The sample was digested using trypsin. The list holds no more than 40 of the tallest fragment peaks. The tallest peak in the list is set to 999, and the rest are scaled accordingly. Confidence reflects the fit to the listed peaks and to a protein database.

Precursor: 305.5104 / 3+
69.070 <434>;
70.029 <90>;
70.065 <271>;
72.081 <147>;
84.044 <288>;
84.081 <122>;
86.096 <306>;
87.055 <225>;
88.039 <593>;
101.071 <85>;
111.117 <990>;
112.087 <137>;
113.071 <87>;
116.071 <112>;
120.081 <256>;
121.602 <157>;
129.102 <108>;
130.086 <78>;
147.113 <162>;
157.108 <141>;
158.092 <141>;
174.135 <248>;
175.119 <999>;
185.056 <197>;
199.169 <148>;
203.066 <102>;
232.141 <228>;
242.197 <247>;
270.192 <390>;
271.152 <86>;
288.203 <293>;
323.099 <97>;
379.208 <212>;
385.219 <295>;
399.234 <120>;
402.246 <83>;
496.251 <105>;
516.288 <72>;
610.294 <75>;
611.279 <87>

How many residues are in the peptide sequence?
7 amino acid residues.

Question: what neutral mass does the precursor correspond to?
Neutral mass: 913.509 Da; formula: (m/z − 1.00728) × 3.

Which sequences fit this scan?
RIDNQLR - high

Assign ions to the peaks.
immonium Q-NH3 (84.044), immonium L/I (86.096), immonium N (87.055), immonium D (88.039), immonium Q (101.071), immonium R-NH3 (112.087), y1-H2O (157.108), y1-NH3 (158.092), y1 (175.119), a2 (242.197), b2 (270.192), y2 (288.203), b3 (385.219), y3-NH3 (399.234), b5-NH3 (610.294)

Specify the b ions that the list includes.
b2 and b3.